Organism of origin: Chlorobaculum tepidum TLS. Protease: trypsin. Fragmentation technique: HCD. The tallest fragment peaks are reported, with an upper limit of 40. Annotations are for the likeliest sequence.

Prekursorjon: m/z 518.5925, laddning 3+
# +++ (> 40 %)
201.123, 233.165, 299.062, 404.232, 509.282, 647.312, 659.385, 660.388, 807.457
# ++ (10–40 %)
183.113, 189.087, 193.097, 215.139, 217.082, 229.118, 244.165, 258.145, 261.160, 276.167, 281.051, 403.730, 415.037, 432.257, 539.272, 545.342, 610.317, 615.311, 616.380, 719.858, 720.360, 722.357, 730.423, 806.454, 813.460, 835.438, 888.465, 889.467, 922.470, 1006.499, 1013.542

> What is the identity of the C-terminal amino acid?
Arginine [R].

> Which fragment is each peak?
a2 = 233.165, b2 = 261.160, y3 = 432.257, y9(2+) = 539.272, y4 = 545.342, y11-CH4SO(2+) = 615.311, y5 = 616.380, y11(2+) = 647.312, y6 = 730.423, y7-CH4SO = 813.460, y8 = 1006.499, y9-CH4SO = 1013.542

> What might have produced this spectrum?
1. FLSEAEM[Oxidation]NALKER (prob. 99%)

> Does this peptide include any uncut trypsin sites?
1; cleavage was missed after K11.

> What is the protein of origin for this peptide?
Aspartate--tRNA(Asp/Asn) ligase (aspS, Q8KCT7), residues 384 to 396.

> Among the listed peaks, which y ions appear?
y3, y4, y5, y6, y8, y9 and y11.